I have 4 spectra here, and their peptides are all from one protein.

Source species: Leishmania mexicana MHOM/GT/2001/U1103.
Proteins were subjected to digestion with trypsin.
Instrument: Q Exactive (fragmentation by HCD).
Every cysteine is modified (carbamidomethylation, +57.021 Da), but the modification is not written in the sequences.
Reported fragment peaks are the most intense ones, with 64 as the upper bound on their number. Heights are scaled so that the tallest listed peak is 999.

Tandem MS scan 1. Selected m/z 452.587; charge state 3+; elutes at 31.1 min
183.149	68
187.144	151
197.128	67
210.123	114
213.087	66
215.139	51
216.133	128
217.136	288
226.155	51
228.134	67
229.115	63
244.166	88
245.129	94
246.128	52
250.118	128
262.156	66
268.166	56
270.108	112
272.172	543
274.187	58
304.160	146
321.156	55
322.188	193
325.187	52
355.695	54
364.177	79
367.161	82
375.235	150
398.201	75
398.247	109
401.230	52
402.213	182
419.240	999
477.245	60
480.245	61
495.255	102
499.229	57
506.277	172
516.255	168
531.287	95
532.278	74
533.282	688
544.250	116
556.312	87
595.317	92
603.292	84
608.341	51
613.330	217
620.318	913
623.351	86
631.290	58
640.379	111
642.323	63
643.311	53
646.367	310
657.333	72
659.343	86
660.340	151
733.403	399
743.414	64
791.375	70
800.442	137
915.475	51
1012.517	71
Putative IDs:
1) SKKPDGPLNPFR, firm, 99%
Peaks accounted for:
210.123 y3++
216.133 b2
268.166 internal GPL
270.108 internal PDG
322.188 y2
325.187 internal PLN
355.695 b7++
367.161 internal PDGP
398.201 internal KPDG
401.230 y3-H2O
402.213 y3-NH3
419.240 y3
480.245 internal PDGPL
516.255 y4-NH3
533.282 y4
556.312 b5
595.317 b6-H2O
613.330 b6
646.367 y5
743.414 y6
800.442 y7
915.475 y8
1012.517 y9

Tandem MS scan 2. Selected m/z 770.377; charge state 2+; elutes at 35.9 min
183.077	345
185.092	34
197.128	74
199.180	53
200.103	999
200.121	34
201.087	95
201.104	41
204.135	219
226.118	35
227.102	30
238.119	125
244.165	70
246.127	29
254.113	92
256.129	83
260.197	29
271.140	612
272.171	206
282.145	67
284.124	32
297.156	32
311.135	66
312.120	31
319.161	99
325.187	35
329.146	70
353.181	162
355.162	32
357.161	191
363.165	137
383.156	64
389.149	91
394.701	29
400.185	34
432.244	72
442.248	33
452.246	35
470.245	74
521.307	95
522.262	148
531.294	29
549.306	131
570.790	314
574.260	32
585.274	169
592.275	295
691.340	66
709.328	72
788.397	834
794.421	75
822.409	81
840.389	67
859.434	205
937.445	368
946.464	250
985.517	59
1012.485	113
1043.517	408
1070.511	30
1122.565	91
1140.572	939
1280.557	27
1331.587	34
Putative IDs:
1) AQAEPPSAPVCLDGK, firm, 99%
Peaks accounted for:
183.077 b2-NH3
185.092 internal PS
197.128 internal PV
200.103 b2
201.087 internal AE
201.104 b2 M+1
204.135 y2
227.102 internal EP
238.119 internal PSA-H2O
254.113 b3-NH3
256.129 internal PSA
271.140 b3
282.145 internal PPS
311.135 internal QAE-H2O
319.161 y3
329.146 internal QAE
353.181 internal PPSA
357.161 internal PVC
383.156 b4-NH3
389.149 internal CLD
394.701 y7++
400.185 b4
432.244 y4
470.245 internal PVCL
522.262 y10++
549.306 internal PPSAPV
570.790 y11++
574.260 y5-H2O
585.274 internal PVCLD
592.275 y5
691.340 y6
788.397 y7
859.434 y8
946.464 y9
1043.517 y10
1122.565 y11-H2O
1140.572 y11

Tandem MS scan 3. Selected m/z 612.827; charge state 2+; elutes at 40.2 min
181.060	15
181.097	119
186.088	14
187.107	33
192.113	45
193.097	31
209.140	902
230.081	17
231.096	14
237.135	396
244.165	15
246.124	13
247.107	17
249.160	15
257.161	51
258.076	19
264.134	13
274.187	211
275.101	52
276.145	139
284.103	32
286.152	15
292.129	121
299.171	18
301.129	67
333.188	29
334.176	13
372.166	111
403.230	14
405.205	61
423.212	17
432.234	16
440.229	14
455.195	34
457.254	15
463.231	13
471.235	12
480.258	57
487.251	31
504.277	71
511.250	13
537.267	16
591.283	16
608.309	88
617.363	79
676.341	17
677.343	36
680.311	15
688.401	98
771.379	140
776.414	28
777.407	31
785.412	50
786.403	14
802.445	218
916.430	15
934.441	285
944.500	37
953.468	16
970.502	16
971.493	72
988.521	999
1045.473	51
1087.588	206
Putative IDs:
1) HVWNAITEVR, firm, 99%
Peaks accounted for:
186.088 internal NA
209.140 a2
231.096 internal TE
237.135 b2
257.161 y2-NH3
274.187 y2
299.171 internal NAI
301.129 internal WN
372.166 internal WNA
403.230 y3
405.205 b3-H2O
423.212 b3
471.235 internal VWNA
487.251 y4-NH3
504.277 y4
617.363 y5
688.401 y6
785.412 y7-NH3
802.445 y7
934.441 b8-NH3
970.502 y8-H2O
971.493 y8-NH3
988.521 y8
1087.588 y9
Another precursor seems to contribute: YQYYQFASR [z=2] - b2 292.129, y3 333.188, b3 455.195, y4 480.258, y6 771.379

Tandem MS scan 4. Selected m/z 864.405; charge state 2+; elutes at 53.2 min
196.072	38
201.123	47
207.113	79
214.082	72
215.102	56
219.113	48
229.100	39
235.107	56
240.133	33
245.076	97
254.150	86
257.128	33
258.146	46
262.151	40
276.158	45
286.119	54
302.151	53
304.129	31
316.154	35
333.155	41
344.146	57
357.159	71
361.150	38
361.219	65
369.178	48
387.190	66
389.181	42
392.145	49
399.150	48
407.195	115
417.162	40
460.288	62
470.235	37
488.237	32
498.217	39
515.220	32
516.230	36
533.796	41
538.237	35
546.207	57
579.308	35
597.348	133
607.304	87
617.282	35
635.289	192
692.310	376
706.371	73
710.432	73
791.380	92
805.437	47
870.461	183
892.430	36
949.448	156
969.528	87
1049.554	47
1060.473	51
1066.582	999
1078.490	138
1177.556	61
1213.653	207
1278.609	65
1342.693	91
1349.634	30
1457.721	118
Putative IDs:
1) GSSFATVEGTVGPMMEK, firm, 99%
Peaks accounted for:
214.082 b3-H2O
254.150 internal VGP
258.146 y2-H2O
276.158 y2
361.150 b4-H2O
389.181 y3-H2O
407.195 y3
417.162 internal GPMM
538.237 y4
617.282 y5-H2O
635.289 y5
692.310 y6
791.380 y7
892.430 y8
949.448 y9
1060.473 y10-H2O
1078.490 y10
1177.556 y11
1278.609 y12
1349.634 y13
Another precursor seems to contribute: ATVDEFPVCIHVVSR [z=2] - y2 262.151, y3 361.219, b4 387.190, y4 460.288, b5 516.230, y5 597.348, y6 710.432, y7 870.461, y8 969.528, y9 1066.582, y10 1213.653, y11 1342.693, y12 1457.721

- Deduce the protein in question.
  1-acyl-sn-glycerol-3-phosphateacyltransferase-lik e protein (LMXM_31_1960, E9B2X4).

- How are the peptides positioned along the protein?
  GSSFATVEGTVGPMMEK (145-161), SKKPDGPLNPFR (181-192), HVWNAITEVR (252-261), AQAEPPSAPVCLDGK (277-291).

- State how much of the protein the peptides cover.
  18%, that is 54 of 293 residues.